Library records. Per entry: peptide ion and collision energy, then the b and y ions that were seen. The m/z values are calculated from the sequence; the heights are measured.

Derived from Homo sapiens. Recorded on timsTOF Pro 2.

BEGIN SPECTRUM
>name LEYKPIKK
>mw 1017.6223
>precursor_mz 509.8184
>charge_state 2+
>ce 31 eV
# M/Z	I(rel)	annotation
243.1339	25	b2
275.2078	39	y2
406.1973	7	b3
485.3446	36	y4
534.2922	9	b4
613.4396	23	y5
631.3450	33	b5
744.4291	21	b6
776.5029	100	y6
872.5240	61	b7
905.5455	27	y7
END SPECTRUM

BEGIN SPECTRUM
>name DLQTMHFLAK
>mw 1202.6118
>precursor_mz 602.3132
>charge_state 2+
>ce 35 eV
# M/Z	I(rel)	annotation
218.1499	32	y2
229.1183	65	b2
331.2340	74	y3
357.1768	40	b3
458.2245	29	b4
478.3024	63	y4
615.3613	74	y5
726.3239	48	b6
746.4018	28	y6
847.4495	82	y7
873.3923	54	b7
975.5081	100	y8
986.4764	23	b8
1057.5135	42	b9
END SPECTRUM

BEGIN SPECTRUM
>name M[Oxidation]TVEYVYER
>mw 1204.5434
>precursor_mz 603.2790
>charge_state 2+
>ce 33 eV
# M/Z	I(rel)	annotation
467.2249	100	y3
566.2933	95	y4
729.3566	83	y5
858.3992	80	y6
957.4677	54	y7
1058.5153	43	y8
END SPECTRUM

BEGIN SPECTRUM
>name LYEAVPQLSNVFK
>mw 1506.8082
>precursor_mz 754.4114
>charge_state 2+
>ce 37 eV
# M/Z	I(rel)	annotation
277.1547	44	b2
406.1973	36	b3
477.2344	94	b4
576.3028	56	b5
673.3555	57	b6
707.4086	38	y6
835.4672	37	y7
932.5200	100	y8
1031.5884	77	y9
1231.6681	37	y11
END SPECTRUM

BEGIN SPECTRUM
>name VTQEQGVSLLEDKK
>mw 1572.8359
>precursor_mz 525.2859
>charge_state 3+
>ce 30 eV
# M/Z	I(rel)	annotation
275.2078	84	y2
329.1819	72	b3
519.2773	51	y4
623.3379	64	y11++
632.3614	65	y5
643.3046	56	b6
687.3672	58	y12++
737.8910	74	y13++
742.3730	64	b7
745.4454	95	y6
832.4775	62	y7
988.5673	100	y9
1116.6259	32	y10
END SPECTRUM

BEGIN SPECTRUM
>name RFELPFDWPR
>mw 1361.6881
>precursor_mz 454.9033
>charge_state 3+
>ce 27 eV
# M/Z	I(rel)	annotation
217.1133	41	b3++
272.1717	33	y2
304.1768	40	b2
409.2032	64	y6++
433.2194	100	b3
458.2510	41	y3
546.3035	75	b4
573.2780	23	y4
720.3464	57	y5
817.3992	55	y6
905.4516	41	b7
END SPECTRUM

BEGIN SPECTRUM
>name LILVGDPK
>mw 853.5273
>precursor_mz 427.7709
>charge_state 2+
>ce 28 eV
# M/Z	I(rel)	annotation
227.1754	41	b2
244.1656	94	y2
340.2595	37	b3
359.1925	22	y3
416.2140	33	y4
439.3279	31	b4
515.2824	39	y5
628.3665	83	y6
741.4505	100	y7
END SPECTRUM

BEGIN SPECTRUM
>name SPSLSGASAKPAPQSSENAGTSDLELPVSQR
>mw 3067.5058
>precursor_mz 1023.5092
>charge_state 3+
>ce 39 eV
# M/Z	I(rel)	annotation
586.3307	23	y5
600.2988	42	b7
699.4148	53	y6
828.4574	29	y7
886.4629	54	b10
895.4318	100	y17++
963.4636	62	b21++
1007.9874	81	y19++
1056.5684	29	y9
1301.6696	33	y12
1372.7067	37	y13
END SPECTRUM

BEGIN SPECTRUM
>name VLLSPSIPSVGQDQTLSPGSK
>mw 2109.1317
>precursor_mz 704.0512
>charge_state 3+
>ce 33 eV
# M/Z	I(rel)	annotation
213.1598	13	b2
388.2191	48	y4
413.2758	59	b4
475.2511	63	y5
510.3286	55	b5
559.2778	63	y11++
588.3351	61	y6
597.3607	68	b6
608.8121	83	y12++
689.3828	30	y7
700.8544	100	y14++
710.4447	77	b7
757.3965	91	y15++
817.4414	70	y8
849.4388	59	y17++
932.4683	43	y9
949.4969	51	y19++
993.5979	48	b10
1060.5270	40	y10
1117.5483	33	y11
1400.7017	30	y14
END SPECTRUM

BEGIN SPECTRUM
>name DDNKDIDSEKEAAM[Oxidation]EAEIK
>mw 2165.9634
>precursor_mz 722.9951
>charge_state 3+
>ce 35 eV
# M/Z	I(rel)	annotation
260.1969	89	y2
345.1041	89	b3
460.2766	58	y4
473.1991	44	b4
568.2868	79	y10++
588.2260	95	b5
589.3192	54	y5
632.8081	73	y11++
645.2782	25	b11++
676.3241	87	y12++
680.7968	88	b12++
701.3101	36	b6
716.3154	11	b13++
733.8376	80	y13++
736.3546	52	y6
790.3796	100	y14++
807.3917	58	y7
816.3370	83	b7
878.4288	51	y8
903.3690	59	b8
911.9406	50	y16++
954.3942	67	b17++
1007.4714	44	y9
1032.4116	48	b9
END SPECTRUM